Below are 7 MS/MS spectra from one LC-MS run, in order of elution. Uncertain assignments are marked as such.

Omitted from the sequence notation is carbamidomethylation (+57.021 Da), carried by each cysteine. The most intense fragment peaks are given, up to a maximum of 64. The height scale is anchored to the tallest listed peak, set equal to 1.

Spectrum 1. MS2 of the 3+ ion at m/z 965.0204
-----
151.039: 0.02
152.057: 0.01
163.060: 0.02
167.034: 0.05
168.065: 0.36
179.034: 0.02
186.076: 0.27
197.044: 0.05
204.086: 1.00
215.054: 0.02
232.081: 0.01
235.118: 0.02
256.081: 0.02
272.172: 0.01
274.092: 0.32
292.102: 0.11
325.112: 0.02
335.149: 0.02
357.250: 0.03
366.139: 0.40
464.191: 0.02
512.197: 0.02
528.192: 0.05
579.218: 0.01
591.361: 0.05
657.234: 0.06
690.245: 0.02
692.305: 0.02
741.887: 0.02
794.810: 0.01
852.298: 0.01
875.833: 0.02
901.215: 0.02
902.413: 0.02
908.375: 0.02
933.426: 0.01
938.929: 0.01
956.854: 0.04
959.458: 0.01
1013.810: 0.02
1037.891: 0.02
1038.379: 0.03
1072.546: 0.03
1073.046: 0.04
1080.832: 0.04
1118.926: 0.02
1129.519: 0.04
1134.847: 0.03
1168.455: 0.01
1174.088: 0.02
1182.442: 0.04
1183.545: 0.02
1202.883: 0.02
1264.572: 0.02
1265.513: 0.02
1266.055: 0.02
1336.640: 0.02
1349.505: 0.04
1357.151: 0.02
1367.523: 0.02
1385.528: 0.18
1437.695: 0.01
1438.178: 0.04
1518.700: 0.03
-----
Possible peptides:
* NCTDIDECR carrying about 1711 Da of N-glycan of unsettled composition (confidence 90%)
Precursor neutral mass: 2892.039 Da
Ions assigned:
-----
151.039: 0.02 ?
152.057: 0.01 ?
163.060: 0.02 ?
167.034: 0.05 ?
168.065: 0.36 ox HexNAc-2H2O
179.034: 0.02 ?
186.076: 0.27 ox HexNAc-H2O
197.044: 0.05 ?
204.086: 1.00 ox HexNAc
215.054: 0.02 ?
232.081: 0.01 ?
235.118: 0.02 ?
256.081: 0.02 ?
272.172: 0.01 ?
274.092: 0.32 ox NeuAc-H2O
292.102: 0.11 ox NeuAc
325.112: 0.02 ?
335.149: 0.02 y2
357.250: 0.03 ?
366.139: 0.40 ox HexHexNAc
464.191: 0.02 y3
512.197: 0.02 ?
528.192: 0.05 ox Hex2HexNAc
579.218: 0.01 y4
591.361: 0.05 ?
657.234: 0.06 ox HexHexNAcNeuAc
690.245: 0.02 ?
692.305: 0.02 y5
741.887: 0.02 ?
794.810: 0.01 Y2^2+
852.298: 0.01 ?
875.833: 0.02 Y3^2+
901.215: 0.02 ?
902.413: 0.02 ?
908.375: 0.02 y7
933.426: 0.01 ?
938.929: 0.01 ?
956.854: 0.04 Y4^2+
959.458: 0.01 ?
1013.810: 0.02 ?
1037.891: 0.02 Y5^2+
1038.379: 0.03 ?
1072.546: 0.03 ?
1073.046: 0.04 ?
1080.832: 0.04 ?
1118.926: 0.02 ?
1129.519: 0.04 ?
1134.847: 0.03 ?
1168.455: 0.01 ?
1174.088: 0.02 ?
1182.442: 0.04 Y0
1183.545: 0.02 ?
1202.883: 0.02 ?
1264.572: 0.02 ?
1265.513: 0.02 ?
1266.055: 0.02 ?
1336.640: 0.02 ?
1349.505: 0.04 ?
1357.151: 0.02 ?
1367.523: 0.02 ?
1385.528: 0.18 Y1
1437.695: 0.01 ?
1438.178: 0.04 ?
1518.700: 0.03 ?
-----

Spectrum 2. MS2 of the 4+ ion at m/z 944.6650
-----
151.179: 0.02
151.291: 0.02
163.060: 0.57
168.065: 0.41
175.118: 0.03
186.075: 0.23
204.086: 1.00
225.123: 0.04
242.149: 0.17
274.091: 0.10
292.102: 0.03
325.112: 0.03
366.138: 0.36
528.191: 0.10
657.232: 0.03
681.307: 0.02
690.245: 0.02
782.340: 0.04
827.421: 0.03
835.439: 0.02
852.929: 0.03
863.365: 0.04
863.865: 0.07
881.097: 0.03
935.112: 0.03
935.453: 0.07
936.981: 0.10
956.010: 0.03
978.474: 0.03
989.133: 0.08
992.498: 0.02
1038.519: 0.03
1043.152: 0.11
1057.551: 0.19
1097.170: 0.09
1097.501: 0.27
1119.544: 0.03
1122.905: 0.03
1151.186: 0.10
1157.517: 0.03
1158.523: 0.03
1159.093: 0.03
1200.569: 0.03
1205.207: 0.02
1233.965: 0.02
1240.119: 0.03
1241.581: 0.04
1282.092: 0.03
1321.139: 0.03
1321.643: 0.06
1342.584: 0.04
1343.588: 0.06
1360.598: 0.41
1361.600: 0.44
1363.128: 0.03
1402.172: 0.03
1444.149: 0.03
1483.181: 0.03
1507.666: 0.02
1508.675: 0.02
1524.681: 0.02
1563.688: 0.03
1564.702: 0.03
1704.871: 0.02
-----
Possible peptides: no reliable match
Precursor neutral mass: 3774.631 Da

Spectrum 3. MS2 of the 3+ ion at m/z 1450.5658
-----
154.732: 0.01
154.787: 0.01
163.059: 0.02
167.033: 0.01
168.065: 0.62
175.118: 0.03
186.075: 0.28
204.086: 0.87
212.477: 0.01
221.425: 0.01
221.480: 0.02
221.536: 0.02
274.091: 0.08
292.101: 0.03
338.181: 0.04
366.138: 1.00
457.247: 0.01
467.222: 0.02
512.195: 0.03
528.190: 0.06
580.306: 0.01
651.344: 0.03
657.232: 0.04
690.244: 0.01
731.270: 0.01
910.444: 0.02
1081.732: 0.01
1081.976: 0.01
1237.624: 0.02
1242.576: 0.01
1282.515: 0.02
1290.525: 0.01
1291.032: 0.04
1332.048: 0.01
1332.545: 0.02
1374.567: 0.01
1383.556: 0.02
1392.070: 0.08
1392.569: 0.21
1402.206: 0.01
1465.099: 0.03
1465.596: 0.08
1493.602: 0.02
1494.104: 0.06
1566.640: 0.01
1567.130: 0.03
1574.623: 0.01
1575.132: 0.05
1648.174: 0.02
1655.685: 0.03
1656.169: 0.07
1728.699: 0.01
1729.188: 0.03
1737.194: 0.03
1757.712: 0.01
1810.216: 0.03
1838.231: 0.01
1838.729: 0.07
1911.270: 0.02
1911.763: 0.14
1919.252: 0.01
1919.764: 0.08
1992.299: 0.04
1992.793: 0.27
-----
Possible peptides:
* ACTEAEFACHSYNECVALEYR plus an N-glycan near 1769 Da; its composition is open, taking the precursor as the M+1 isotope peak (confidence 90%)
Precursor neutral mass: 4348.676 Da
Ions assigned:
-----
154.732: 0.01 ?
154.787: 0.01 ?
163.059: 0.02 ?
167.033: 0.01 ?
168.065: 0.62 ox HexNAc-2H2O
175.118: 0.03 y1
186.075: 0.28 ox HexNAc-H2O
204.086: 0.87 ox HexNAc
212.477: 0.01 ?
221.425: 0.01 ?
221.480: 0.02 ?
221.536: 0.02 ?
274.091: 0.08 ?
292.101: 0.03 ?
338.181: 0.04 y2
366.138: 1.00 ox HexHexNAc
457.247: 0.01 ?
467.222: 0.02 y3
512.195: 0.03 ox HexHexNAcFuc
528.190: 0.06 ox Hex2HexNAc
580.306: 0.01 y4
651.344: 0.03 y5
657.232: 0.04 ?
690.244: 0.01 ?
731.270: 0.01 ?
910.444: 0.02 y7
1081.732: 0.01 ?
1081.976: 0.01 ?
1237.624: 0.02 ?
1242.576: 0.01 ?
1282.515: 0.02 ?
1290.525: 0.01 Y0^2+
1291.032: 0.04 Y0^2+ isotope
1332.048: 0.01 ?
1332.545: 0.02 ?
1374.567: 0.01 ?
1383.556: 0.02 ?
1392.070: 0.08 Y1^2+
1392.569: 0.21 Y1^2+ isotope
1402.206: 0.01 ?
1465.099: 0.03 Y1+Fuc^2+
1465.596: 0.08 Y1+Fuc^2+ isotope
1493.602: 0.02 Y2^2+
1494.104: 0.06 Y2^2+ isotope
1566.640: 0.01 Y2+Fuc^2+
1567.130: 0.03 Y2+Fuc^2+ isotope
1574.623: 0.01 Y3^2+
1575.132: 0.05 ?
1648.174: 0.02 ?
1655.685: 0.03 ?
1656.169: 0.07 ?
1728.699: 0.01 ?
1729.188: 0.03 ?
1737.194: 0.03 ?
1757.712: 0.01 ?
1810.216: 0.03 ?
1838.231: 0.01 ?
1838.729: 0.07 ?
1911.270: 0.02 ?
1911.763: 0.14 ?
1919.252: 0.01 ?
1919.764: 0.08 ?
1992.299: 0.04 ?
1992.793: 0.27 ?
-----

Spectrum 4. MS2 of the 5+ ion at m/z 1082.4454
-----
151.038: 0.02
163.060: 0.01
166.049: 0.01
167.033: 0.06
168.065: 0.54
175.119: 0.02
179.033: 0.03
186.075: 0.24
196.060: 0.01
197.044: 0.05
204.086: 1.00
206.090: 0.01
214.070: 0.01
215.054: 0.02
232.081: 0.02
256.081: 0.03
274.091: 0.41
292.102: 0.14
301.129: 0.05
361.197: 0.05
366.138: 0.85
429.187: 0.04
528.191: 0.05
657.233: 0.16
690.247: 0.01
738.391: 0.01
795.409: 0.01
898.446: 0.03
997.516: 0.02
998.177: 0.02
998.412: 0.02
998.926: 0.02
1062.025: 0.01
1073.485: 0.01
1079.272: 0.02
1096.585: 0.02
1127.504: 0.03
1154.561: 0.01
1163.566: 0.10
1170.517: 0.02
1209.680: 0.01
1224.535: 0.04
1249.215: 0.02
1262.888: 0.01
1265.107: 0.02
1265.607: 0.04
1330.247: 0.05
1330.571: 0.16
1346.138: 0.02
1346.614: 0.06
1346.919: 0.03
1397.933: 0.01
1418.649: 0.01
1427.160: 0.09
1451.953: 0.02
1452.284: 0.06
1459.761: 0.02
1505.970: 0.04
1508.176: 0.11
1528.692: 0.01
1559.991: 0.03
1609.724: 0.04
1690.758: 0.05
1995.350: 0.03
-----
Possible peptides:
* EGYSNISYIVVNHQGISSR, glycosylated (about 3285 Da of glycan, composition uncertain) (confidence 90%)
Precursor neutral mass: 5407.191 Da
Ions assigned:
-----
151.038: 0.02 ?
163.060: 0.01 ?
166.049: 0.01 ?
167.033: 0.06 ?
168.065: 0.54 ox HexNAc-2H2O
175.119: 0.02 y1
179.033: 0.03 ?
186.075: 0.24 ox HexNAc-H2O
196.060: 0.01 ?
197.044: 0.05 ?
204.086: 1.00 ox HexNAc
206.090: 0.01 ?
214.070: 0.01 ?
215.054: 0.02 ?
232.081: 0.02 ?
256.081: 0.03 ?
274.091: 0.41 ox NeuAc-H2O
292.102: 0.14 ox NeuAc
301.129: 0.05 ?
361.197: 0.05 ?
366.138: 0.85 ox HexHexNAc
429.187: 0.04 ?
528.191: 0.05 ox Hex2HexNAc
657.233: 0.16 ox HexHexNAcNeuAc
690.247: 0.01 ?
738.391: 0.01 ?
795.409: 0.01 ?
898.446: 0.03 y8
997.516: 0.02 y9
998.177: 0.02 ?
998.412: 0.02 ?
998.926: 0.02 ?
1062.025: 0.01 Y0^2+
1073.485: 0.01 ?
1079.272: 0.02 ?
1096.585: 0.02 y10
1127.504: 0.03 ?
1154.561: 0.01 ?
1163.566: 0.10 Y1^2+
1170.517: 0.02 ?
1209.680: 0.01 ?
1224.535: 0.04 ?
1249.215: 0.02 ?
1262.888: 0.01 ?
1265.107: 0.02 Y2^2+
1265.607: 0.04 Y2^2+ isotope
1330.247: 0.05 ?
1330.571: 0.16 ?
1346.138: 0.02 Y3^2+
1346.614: 0.06 ?
1346.919: 0.03 ?
1397.933: 0.01 ?
1418.649: 0.01 ?
1427.160: 0.09 Y4^2+
1451.953: 0.02 ?
1452.284: 0.06 ?
1459.761: 0.02 y13
1505.970: 0.04 ?
1508.176: 0.11 Y5^2+
1528.692: 0.01 ?
1559.991: 0.03 ?
1609.724: 0.04 ?
1690.758: 0.05 ?
1995.350: 0.03 ?
-----

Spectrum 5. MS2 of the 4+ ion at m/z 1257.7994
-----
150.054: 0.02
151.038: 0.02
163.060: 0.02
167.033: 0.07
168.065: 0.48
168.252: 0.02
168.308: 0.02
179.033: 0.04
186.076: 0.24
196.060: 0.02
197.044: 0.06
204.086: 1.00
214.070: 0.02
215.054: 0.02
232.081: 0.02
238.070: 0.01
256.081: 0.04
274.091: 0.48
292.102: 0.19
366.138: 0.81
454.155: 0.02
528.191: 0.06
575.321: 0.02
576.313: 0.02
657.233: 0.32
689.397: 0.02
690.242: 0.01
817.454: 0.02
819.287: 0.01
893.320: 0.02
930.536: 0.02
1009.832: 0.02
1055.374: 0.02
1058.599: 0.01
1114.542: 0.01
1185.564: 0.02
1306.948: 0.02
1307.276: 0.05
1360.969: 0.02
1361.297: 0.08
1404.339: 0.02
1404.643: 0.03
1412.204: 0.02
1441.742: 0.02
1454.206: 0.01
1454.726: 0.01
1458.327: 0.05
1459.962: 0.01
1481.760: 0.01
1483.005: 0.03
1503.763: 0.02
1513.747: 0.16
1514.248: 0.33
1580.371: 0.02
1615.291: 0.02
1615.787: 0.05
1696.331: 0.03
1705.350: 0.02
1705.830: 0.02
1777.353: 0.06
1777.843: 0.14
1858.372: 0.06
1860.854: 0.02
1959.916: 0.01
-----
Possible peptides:
* LEPVHLQLQCM(+15.99)SQEQLAQVAAN(+2204.77)ATK (confidence 90%)
Molecular formula: C203H335N41O101S2
Precursor neutral mass: 5027.168 Da
Residues whose order the peaks leave open: L1-H5, C10-V19, A20-K25
Ions assigned:
-----
150.054: 0.02 ?
151.038: 0.02 ?
163.060: 0.02 ?
167.033: 0.07 ?
168.065: 0.48 ox HexNAc-2H2O
168.252: 0.02 ?
168.308: 0.02 ?
179.033: 0.04 ?
186.076: 0.24 ox HexNAc-H2O
196.060: 0.02 ?
197.044: 0.06 ?
204.086: 1.00 ox HexNAc
214.070: 0.02 ?
215.054: 0.02 ?
232.081: 0.02 ?
238.070: 0.01 ?
256.081: 0.04 ?
274.091: 0.48 ox NeuAc-H2O
292.102: 0.19 ox NeuAc
366.138: 0.81 ox HexHexNAc
454.155: 0.02 ?
528.191: 0.06 ox Hex2HexNAc
575.321: 0.02 y6
576.313: 0.02 b5
657.233: 0.32 ox HexHexNAcNeuAc
689.397: 0.02 b6
690.242: 0.01 ?
817.454: 0.02 b7
819.287: 0.01 ?
893.320: 0.02 ?
930.536: 0.02 b8
1009.832: 0.02 ?
1055.374: 0.02 ?
1058.599: 0.01 b9
1114.542: 0.01 ?
1185.564: 0.02 ?
1306.948: 0.02 ?
1307.276: 0.05 ?
1360.969: 0.02 ?
1361.297: 0.08 ?
1404.339: 0.02 ?
1404.643: 0.03 ?
1412.204: 0.02 Y0^2+
1441.742: 0.02 ?
1454.206: 0.01 ?
1454.726: 0.01 ?
1458.327: 0.05 ?
1459.962: 0.01 ?
1481.760: 0.01 ?
1483.005: 0.03 ?
1503.763: 0.02 ?
1513.747: 0.16 Y1^2+
1514.248: 0.33 Y1^2+ isotope
1580.371: 0.02 ?
1615.291: 0.02 Y2^2+
1615.787: 0.05 Y2^2+ isotope
1696.331: 0.03 Y3^2+
1705.350: 0.02 ?
1705.830: 0.02 ?
1777.353: 0.06 Y4^2+
1777.843: 0.14 Y4^2+ isotope
1858.372: 0.06 Y5^2+
1860.854: 0.02 ?
1959.916: 0.01 ?
-----

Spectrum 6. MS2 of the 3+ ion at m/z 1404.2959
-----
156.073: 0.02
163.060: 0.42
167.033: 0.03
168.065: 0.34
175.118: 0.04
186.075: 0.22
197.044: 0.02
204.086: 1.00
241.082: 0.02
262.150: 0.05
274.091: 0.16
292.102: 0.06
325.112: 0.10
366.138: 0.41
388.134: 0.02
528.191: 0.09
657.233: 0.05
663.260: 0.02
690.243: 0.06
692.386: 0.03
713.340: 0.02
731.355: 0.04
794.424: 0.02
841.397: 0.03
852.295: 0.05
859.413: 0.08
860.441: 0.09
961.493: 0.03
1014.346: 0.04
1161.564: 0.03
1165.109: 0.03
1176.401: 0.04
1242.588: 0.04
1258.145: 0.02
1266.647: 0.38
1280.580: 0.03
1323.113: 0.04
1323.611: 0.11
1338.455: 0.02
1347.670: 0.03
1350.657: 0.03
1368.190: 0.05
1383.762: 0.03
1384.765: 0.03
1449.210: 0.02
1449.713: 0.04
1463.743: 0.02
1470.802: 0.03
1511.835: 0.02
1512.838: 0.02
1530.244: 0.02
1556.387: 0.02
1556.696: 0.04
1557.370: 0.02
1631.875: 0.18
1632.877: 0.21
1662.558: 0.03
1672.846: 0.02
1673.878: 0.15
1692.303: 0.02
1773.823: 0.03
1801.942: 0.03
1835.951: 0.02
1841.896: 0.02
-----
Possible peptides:
* TAADTTGLQPILNQFTPANISR plus an N-glycan near 1882 Da; its composition is open (confidence 90%)
Precursor neutral mass: 4209.866 Da
Ions assigned:
-----
156.073: 0.02 ?
163.060: 0.42 ?
167.033: 0.03 ?
168.065: 0.34 ox HexNAc-2H2O
175.118: 0.04 y1
186.075: 0.22 ox HexNAc-H2O
197.044: 0.02 ?
204.086: 1.00 ox HexNAc
241.082: 0.02 ?
262.150: 0.05 y2
274.091: 0.16 ox NeuAc-H2O
292.102: 0.06 ox NeuAc
325.112: 0.10 ?
366.138: 0.41 ox HexHexNAc
388.134: 0.02 ?
528.191: 0.09 ox Hex2HexNAc
657.233: 0.05 ox HexHexNAcNeuAc
663.260: 0.02 ?
690.243: 0.06 ?
692.386: 0.03 ?
713.340: 0.02 b8-H2O
731.355: 0.04 b8
794.424: 0.02 ?
841.397: 0.03 b9-H2O
852.295: 0.05 ?
859.413: 0.08 b9
860.441: 0.09 ?
961.493: 0.03 ?
1014.346: 0.04 ?
1161.564: 0.03 ?
1165.109: 0.03 Y0^2+
1176.401: 0.04 ?
1242.588: 0.04 ?
1258.145: 0.02 ?
1266.647: 0.38 Y1^2+
1280.580: 0.03 ?
1323.113: 0.04 ?
1323.611: 0.11 ?
1338.455: 0.02 ?
1347.670: 0.03 ?
1350.657: 0.03 ?
1368.190: 0.05 Y2^2+
1383.762: 0.03 ?
1384.765: 0.03 ?
1449.210: 0.02 Y3^2+
1449.713: 0.04 Y3^2+ isotope
1463.743: 0.02 ?
1470.802: 0.03 y13
1511.835: 0.02 ?
1512.838: 0.02 ?
1530.244: 0.02 Y4^2+
1556.387: 0.02 ?
1556.696: 0.04 ?
1557.370: 0.02 ?
1631.875: 0.18 ?
1632.877: 0.21 ?
1662.558: 0.03 ?
1672.846: 0.02 b16
1673.878: 0.15 ?
1692.303: 0.02 ?
1773.823: 0.03 ?
1801.942: 0.03 ?
1835.951: 0.02 ?
1841.896: 0.02 ?
-----

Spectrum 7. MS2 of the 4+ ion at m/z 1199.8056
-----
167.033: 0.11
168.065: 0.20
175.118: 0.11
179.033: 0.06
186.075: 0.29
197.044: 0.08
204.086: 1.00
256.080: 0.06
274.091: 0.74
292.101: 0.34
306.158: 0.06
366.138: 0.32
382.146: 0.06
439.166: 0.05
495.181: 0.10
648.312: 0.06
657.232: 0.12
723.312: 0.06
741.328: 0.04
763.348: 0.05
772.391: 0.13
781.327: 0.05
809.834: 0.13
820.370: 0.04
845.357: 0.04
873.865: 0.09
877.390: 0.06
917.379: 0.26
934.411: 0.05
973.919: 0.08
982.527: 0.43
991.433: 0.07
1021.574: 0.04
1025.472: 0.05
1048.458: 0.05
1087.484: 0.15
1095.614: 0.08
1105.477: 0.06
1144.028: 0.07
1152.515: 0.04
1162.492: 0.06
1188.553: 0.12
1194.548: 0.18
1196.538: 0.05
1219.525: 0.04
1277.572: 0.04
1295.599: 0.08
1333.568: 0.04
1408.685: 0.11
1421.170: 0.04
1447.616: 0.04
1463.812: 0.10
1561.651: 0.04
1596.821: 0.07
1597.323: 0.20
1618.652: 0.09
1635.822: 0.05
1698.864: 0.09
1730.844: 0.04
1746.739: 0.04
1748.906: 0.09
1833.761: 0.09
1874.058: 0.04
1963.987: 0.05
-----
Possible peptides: unidentified
Precursor neutral mass: 4795.193 Da

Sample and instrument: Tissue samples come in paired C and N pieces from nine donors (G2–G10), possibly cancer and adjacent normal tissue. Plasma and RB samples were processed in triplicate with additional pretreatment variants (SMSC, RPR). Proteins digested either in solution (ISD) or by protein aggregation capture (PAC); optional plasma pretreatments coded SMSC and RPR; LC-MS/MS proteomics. Digestion protease: trypsin. Fragmentation = HCD.